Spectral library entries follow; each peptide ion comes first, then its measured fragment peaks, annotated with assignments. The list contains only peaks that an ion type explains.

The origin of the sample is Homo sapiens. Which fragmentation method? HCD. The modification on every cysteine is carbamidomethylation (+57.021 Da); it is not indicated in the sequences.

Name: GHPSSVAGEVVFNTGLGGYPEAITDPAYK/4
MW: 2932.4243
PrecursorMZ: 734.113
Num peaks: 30
102.055 217 immonium E
120.081 999 immonium F
129.103 320 y1-H2O
130.087 101 y1-NH3
136.076 658 immonium Y
147.113 192 y1
169.097 114 int PA
195.089 202 b2
199.107 239 int PE-CO
201.123 175 int EV-CO
216.098 149 int NT
227.103 327 int PE
229.118 107 int EV
298.140 234 int PEA
310.177 164 y2
461.225 110 b10++
478.266 927 y4
552.781 303 y10++
593.296 121 y5
627.297 146 int PEAITD
636.310 141 b7
693.327 129 b8
694.340 391 y6
807.422 183 y7
822.375 487 b9
878.466 412 y8
921.444 414 b10
989.500 188 y9-H2O
1020.512 249 b11
1104.562 428 y10
Conf.: 99%